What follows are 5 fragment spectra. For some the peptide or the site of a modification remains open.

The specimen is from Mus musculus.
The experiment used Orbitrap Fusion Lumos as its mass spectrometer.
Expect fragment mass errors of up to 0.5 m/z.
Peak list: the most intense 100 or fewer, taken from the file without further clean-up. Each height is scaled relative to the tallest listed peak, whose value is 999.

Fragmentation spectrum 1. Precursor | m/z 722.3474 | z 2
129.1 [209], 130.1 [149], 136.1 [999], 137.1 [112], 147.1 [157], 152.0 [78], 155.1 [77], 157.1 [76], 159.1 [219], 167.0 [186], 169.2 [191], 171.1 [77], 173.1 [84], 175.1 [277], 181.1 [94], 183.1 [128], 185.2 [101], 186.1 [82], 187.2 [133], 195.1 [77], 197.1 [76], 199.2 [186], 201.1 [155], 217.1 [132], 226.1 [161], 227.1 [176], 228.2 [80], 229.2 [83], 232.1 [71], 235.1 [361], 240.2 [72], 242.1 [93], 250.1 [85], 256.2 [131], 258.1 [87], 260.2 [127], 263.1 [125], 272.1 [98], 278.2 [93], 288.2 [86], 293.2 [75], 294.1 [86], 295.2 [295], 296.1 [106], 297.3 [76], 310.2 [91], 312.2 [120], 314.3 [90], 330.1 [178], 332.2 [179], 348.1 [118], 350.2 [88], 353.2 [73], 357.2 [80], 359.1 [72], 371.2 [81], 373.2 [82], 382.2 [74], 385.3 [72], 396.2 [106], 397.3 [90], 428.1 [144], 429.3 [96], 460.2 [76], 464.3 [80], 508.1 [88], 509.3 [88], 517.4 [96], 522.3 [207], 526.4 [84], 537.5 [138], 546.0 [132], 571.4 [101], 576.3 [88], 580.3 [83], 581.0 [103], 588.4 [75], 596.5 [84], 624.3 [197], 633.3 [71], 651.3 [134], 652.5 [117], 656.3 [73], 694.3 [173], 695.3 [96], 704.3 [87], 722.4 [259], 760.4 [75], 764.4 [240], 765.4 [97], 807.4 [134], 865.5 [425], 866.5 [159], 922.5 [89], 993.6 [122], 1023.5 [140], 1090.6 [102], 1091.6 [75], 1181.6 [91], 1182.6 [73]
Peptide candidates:
#1 SVS[+79.9663]PQTLEAYIR [0.98]
Mods: phosphorylation on S3; Monoisotopic mass: 1442.6807 Da; Intensity explained: 31%; Cleavages seen: 8 of 11; Source protein: Spastin (Spast, Q9QYY8); Organism: Mus musculus
Fragment assignments: Y immonium at 136.1 | y7 at 865.5 | y1 at 175.1 | y6 at 764.4 | a2 at 159.1 | y4 at 522.3 | b2-H2O at 169.2 | y7+i at 866.5 | y5 at 651.3 | b2 at 187.2 | y9^2 at 546.0 | b3-H3PO4 at 256.2 | y8 or b9 at 993.6 | y9 at 1090.6 | y6+i at 765.4 | b8 at 922.5 | y2 at 288.2 | y1-H2O at 157.1 | y9+i at 1091.6 | b4-H3PO4 at 353.2 | y5-H2O at 633.3

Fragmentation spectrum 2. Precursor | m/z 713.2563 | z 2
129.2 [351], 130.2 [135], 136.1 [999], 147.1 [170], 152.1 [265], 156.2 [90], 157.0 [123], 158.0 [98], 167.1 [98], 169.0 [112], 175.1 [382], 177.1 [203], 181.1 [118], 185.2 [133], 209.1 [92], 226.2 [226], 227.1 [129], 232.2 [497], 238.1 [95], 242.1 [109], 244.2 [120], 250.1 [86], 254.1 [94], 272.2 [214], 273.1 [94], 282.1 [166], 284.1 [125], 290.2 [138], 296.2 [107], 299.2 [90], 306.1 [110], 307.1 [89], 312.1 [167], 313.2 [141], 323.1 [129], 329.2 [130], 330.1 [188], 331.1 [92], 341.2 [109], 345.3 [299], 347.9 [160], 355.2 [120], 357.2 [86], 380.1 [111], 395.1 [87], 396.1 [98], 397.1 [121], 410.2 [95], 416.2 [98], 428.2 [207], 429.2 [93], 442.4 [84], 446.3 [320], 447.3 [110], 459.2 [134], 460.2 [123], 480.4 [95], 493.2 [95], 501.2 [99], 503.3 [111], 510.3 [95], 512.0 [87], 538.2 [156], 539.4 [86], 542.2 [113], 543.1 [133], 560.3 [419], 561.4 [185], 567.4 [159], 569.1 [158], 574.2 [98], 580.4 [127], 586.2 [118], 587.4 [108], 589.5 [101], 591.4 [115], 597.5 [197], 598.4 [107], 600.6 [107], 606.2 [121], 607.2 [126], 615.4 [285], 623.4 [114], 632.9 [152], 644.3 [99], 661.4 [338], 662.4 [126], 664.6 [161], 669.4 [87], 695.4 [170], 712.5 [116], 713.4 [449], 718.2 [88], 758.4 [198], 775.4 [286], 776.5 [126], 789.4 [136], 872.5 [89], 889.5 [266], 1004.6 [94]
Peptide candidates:
#1 SS[+79.9663]S[+79.9663]DNNTNTLGR [0.55]
#2 S[+79.9663]SS[+79.9663]DNNTNTLGR [0.35]
#3 S[+79.9663]S[+79.9663]SDNNTNTLGR [0.10]
These differ only in where the modification sits.
Source protein: E3 ubiquitin-protein ligase HECTD1 (Hectd1, Q69ZR2); Organism: Mus musculus
Fragment assignments, taking the likeliest candidate: y2 at 232.2 | y5 at 560.3 | y1 at 175.1 | y6 at 661.4 | y4 at 446.3 | y3 at 345.3 | y7 at 775.4 | y8 at 889.5 | y7-NH3 at 758.4 | y5+i at 561.4 | y6+i at 662.4 | y7+i at 776.5 | y4+i at 447.3 | y6-NH3 at 644.3 | y9 at 1004.6 | y8-NH3 at 872.5

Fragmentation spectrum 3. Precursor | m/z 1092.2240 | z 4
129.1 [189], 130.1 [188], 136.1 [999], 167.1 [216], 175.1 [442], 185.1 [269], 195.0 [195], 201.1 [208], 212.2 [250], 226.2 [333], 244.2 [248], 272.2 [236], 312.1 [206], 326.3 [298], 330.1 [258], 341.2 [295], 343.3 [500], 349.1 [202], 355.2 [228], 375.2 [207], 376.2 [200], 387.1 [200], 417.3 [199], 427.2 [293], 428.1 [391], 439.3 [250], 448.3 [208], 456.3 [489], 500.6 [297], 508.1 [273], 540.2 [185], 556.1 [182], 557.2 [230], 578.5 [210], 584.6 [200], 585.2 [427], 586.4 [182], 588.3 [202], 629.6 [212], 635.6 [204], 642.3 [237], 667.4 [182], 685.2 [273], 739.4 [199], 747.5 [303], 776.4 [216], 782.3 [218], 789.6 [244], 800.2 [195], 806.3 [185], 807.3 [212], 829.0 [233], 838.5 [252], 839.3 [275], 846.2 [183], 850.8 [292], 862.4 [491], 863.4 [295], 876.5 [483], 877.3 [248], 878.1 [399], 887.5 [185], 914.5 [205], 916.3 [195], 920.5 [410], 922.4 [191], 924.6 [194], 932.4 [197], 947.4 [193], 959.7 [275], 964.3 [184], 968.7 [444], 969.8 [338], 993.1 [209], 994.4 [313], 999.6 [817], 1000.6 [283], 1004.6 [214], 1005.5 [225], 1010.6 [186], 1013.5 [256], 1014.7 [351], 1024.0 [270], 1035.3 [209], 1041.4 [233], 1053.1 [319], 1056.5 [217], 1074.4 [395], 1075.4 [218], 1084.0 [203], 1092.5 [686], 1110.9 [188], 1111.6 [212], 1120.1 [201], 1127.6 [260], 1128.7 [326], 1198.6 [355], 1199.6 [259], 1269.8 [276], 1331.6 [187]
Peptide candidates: unassigned

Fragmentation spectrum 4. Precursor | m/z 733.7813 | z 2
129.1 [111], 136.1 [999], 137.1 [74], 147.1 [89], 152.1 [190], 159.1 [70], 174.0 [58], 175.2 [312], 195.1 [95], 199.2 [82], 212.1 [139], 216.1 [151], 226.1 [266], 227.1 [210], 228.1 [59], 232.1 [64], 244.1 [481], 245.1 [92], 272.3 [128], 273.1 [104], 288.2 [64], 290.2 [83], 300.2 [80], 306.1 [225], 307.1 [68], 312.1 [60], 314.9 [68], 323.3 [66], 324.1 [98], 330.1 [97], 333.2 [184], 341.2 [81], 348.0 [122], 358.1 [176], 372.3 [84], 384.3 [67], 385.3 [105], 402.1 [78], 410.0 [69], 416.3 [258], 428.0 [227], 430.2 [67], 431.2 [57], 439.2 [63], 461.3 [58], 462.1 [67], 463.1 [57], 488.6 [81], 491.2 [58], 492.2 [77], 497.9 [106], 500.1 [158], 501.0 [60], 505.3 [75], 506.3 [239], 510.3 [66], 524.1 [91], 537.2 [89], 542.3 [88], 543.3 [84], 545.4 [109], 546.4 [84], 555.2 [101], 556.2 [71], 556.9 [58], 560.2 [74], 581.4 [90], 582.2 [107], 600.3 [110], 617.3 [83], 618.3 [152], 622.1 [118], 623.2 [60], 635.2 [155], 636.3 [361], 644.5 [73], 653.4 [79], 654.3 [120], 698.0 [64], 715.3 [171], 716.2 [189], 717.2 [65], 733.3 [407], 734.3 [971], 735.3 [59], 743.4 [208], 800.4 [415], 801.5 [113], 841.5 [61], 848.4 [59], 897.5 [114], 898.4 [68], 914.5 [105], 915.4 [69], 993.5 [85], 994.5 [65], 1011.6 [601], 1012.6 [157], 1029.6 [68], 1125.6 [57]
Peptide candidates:
#1 NENPNGPTEGS[+79.9663]DR [0.95]
Mods: phosphorylation on S11; Monoisotopic mass: 1465.5471 Da; Intensity explained: 28%; Cleavages seen: 5 of 12; Source protein: Lysophosphatidic acid receptor 1 (Lpar1, P61793); Organism: Mus musculus
Fragment assignments: y10-H3PO4 at 1011.6 | b2 at 244.1 | y8-H3PO4 at 800.4 | y1 at 175.2 | b2-H2O at 226.1 | y4-H3PO4 at 416.3 | y7-H3PO4 at 743.4 | b3 at 358.1 | a2 at 216.1 | y2-H2O at 272.3 | y8-H3PO4+i at 801.5 | y5-H3PO4 at 545.4 | y9-H3PO4 at 914.5 | a3 at 330.1 | b10-NH3 at 993.5 | y2 at 290.2 | b3-NH3 at 341.2 | y9-H3PO4+i at 915.4 | y3-H2O at 439.2 | y7 at 841.5 | y11-H3PO4 at 1125.6

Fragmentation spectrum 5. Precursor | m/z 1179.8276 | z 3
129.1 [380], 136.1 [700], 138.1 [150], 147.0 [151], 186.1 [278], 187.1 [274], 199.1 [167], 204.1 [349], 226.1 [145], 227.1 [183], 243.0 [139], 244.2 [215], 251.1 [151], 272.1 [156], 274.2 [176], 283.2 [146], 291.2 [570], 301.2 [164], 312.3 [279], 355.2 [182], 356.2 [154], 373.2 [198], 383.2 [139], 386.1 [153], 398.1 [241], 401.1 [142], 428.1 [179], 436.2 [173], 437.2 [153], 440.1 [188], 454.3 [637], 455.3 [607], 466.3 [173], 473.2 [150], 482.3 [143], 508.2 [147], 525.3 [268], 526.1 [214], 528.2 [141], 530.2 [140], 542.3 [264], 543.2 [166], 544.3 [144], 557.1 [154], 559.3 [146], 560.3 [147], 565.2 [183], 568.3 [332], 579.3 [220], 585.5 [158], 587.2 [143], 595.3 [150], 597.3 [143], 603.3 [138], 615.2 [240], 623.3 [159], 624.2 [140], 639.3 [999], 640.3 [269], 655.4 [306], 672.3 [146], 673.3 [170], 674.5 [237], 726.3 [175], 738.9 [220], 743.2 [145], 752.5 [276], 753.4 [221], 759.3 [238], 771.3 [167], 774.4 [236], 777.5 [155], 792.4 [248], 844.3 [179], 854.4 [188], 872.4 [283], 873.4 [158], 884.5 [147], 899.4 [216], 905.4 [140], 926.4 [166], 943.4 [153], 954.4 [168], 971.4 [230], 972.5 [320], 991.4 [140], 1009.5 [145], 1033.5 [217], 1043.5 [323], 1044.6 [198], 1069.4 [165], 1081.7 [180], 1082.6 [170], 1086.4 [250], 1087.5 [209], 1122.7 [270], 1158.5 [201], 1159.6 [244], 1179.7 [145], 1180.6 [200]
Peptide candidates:
#1 KEDS[+79.9663]DDSLVDYGEGVNGQFNEDGSFIGQYSGK selected as M+1 [0.50]
#2 KEDSDDS[+79.9663]LVDYGEGVNGQFNEDGSFIGQYSGK selected as M+1 [0.40]
These differ only in where the modification sits.
Source protein: Neuronal cell adhesion molecule (Nrcam, Q810U4); Organism: Mus musculus
Fragment assignments, taking the likeliest candidate: y6 at 639.3 | Y immonium at 136.1 | y4 at 454.3 | y3 at 291.2 | y1-H2O at 129.1 | y2 at 204.1 | y10 at 1043.5 | b5 at 655.4 | b8-H3PO4 at 872.4 | y7 at 752.5 | y6+i at 640.3 | b7-H3PO4 at 759.3 | b11^2 at 674.5 | b9-H3PO4 at 971.4 | y8 at 899.4 | y11 at 1158.5 | b3 at 373.2 | y10+i at 1044.6 | b3-H2O at 355.2 | y3-NH3 at 274.2 | y4-H2O at 436.2 | b9 at 1069.4 | b8-H3PO4+i at 873.4